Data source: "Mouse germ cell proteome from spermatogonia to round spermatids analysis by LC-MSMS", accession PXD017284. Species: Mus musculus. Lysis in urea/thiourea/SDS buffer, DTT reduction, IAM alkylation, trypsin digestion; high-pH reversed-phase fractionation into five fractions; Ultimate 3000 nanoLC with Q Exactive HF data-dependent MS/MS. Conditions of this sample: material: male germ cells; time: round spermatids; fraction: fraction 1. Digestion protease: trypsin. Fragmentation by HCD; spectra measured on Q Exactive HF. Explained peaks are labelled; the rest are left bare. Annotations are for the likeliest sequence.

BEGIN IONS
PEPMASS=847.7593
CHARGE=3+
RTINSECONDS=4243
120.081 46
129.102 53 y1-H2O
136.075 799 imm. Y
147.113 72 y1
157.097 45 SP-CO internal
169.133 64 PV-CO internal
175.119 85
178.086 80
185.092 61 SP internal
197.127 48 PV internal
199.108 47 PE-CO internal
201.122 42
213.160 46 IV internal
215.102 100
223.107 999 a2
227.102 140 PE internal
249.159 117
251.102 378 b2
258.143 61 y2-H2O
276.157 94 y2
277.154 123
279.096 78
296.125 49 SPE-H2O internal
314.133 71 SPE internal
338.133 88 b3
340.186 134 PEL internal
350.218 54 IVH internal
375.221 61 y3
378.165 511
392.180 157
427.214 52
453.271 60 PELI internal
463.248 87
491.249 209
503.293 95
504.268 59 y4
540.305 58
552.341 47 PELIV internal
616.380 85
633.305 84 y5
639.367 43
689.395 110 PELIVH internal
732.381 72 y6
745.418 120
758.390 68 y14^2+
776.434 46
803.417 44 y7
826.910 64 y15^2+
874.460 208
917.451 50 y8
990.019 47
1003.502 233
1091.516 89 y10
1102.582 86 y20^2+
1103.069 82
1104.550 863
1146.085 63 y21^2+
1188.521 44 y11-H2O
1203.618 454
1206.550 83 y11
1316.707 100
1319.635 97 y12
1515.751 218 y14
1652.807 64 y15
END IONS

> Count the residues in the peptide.
23 residues in total.

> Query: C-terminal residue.
Lysine (K)

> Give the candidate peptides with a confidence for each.
SYSPELIVHPVLDSSNAVEEVEK - 99%
Likely co-fragmented peptide: VDYLVTEEEINLTR, 2+, precursor 847.43. Ions: 175.12 = y1, 215.10 = b2, 378.17 = b3, 491.25 = b4, 503.29 = y4, 616.38 = y5, 745.42 = y6, 874.46 = y7, 1003.50 = y8, 1104.55 = y9, 1203.62 = y10, 1316.71 = y11